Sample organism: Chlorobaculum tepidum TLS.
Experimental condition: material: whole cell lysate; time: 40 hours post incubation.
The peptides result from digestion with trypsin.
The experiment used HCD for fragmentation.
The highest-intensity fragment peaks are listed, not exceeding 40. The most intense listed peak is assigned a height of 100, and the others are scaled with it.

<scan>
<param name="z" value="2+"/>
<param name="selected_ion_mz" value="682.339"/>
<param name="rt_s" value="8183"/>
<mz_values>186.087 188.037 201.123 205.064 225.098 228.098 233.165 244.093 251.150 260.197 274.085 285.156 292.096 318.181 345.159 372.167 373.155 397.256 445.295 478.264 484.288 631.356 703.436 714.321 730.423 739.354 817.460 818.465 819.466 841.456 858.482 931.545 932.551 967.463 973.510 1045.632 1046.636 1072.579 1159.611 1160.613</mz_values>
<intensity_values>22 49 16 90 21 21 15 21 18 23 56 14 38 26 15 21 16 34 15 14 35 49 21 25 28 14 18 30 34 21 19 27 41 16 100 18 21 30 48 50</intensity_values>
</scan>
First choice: GM[Oxidation]SVDQVFSHIK (99%)
Mods: oxidation on M2 | Intensity explained: 62% | Cleavages seen: 9 of 11 | From protein: Peroxiredoxin (CT1747, Q8KBN8) | Position in protein: 67-78 | Observed mass: 1362.663 Da | Peptide ends: one end was not made by the enzyme | Residues whose order the peaks leave open: G1-M2, I11-K12
Labelled peaks:
205.064 → b2
225.098 → SH internal
228.098 → b3-64
244.093 → DQ internal
251.150 → HI internal
260.197 → y2
274.085 → b3-18
292.096 → b3
372.167 → FSH internal
373.155 → b4-18
397.256 → y3
484.288 → y4
631.356 → y5
730.423 → y6
841.456 → y7-17
858.482 → y7
973.510 → y8
1072.579 → y9
1159.611 → y10
1160.613 → y10+i